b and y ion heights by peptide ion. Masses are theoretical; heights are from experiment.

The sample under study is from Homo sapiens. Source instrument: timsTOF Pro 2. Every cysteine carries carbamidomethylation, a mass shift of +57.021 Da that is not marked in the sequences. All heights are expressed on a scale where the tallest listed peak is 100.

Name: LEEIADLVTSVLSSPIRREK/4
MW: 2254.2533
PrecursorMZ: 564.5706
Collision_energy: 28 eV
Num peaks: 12
243.134 57 b2
372.177 57 b3
486.783 45 y8++
543.325 45 y9++
556.298 47 b5
592.859 100 y10++
636.375 64 y11++
671.325 61 b6
686.899 57 y12++
736.433 11 y13++
784.409 55 b7
792.975 33 y14++

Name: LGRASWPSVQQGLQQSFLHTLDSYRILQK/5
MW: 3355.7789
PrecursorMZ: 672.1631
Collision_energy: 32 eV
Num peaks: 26
336.185 68 b6++
384.711 61 b7++
398.251 39 b4
428.227 64 b8++
454.272 68 y7++
501.340 30 y4
541.791 86 b10++
618.851 57 y10++
634.331 10 b12++
671.362 32 b6
687.380 44 y11++
743.922 66 y12++
768.415 21 b7
855.447 59 b8
860.973 51 y14++
925.002 100 y15++
954.516 74 b9
989.031 49 y16++
992.524 38 b18++
1022.563 27 y8
1074.084 53 y18++
1082.574 25 b10
1135.647 23 y9
1138.113 49 y19++
1236.695 41 y10
1373.754 25 y11

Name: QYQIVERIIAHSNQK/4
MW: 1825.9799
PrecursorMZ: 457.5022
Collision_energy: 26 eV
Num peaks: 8
389.214 26 y3
420.188 99 b3
476.246 81 y4
598.331 63 y10++
613.305 87 y5
647.865 99 y11++
684.342 100 y6
704.407 67 y12++